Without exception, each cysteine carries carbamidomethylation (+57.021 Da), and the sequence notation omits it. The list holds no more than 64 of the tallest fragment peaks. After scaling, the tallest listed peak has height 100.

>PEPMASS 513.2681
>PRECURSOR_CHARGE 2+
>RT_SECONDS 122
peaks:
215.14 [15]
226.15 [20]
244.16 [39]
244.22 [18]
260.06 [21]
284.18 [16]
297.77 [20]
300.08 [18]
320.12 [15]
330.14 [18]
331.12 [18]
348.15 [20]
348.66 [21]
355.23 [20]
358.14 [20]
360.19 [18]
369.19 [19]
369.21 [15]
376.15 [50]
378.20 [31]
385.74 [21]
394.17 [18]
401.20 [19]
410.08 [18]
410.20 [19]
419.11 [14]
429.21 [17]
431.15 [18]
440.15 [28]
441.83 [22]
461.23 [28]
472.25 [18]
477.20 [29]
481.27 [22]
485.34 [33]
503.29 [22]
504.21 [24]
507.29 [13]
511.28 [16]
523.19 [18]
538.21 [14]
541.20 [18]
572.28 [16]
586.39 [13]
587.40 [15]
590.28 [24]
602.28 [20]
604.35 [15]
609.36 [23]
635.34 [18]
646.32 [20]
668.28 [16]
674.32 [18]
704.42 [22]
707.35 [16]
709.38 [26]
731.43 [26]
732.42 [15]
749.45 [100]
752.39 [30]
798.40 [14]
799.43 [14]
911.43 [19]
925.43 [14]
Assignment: M(+15.99)EYTLKPK
Estimated probability: 98%
Modified residues: oxidation on M1
Calculated mass: 1024.5263 Da
Error: -4.6 ppm
Explained intensity: 35%
Bonds covered: 4 of 7
Observed mass: 1024.522 Da
Stretches of unproven order: M1-E2, L5-K6, P7-K8
Peak identities:
244.16	y2
485.34	y4
586.39	y5
749.45	y6
440.15	b3
541.20	b4
355.23	y3-17
731.43	y6-18
732.42	y6-17
376.15	b3-64
477.20	b4-64
523.19	b4-18
590.28	b5-64
481.27	precursor-64^2
360.19	int(YTL-18)
378.20	int(YTL)

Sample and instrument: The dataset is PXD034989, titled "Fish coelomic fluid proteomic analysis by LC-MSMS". The proteins were cleaved with trypsin. Instrument | timsTOF Pro.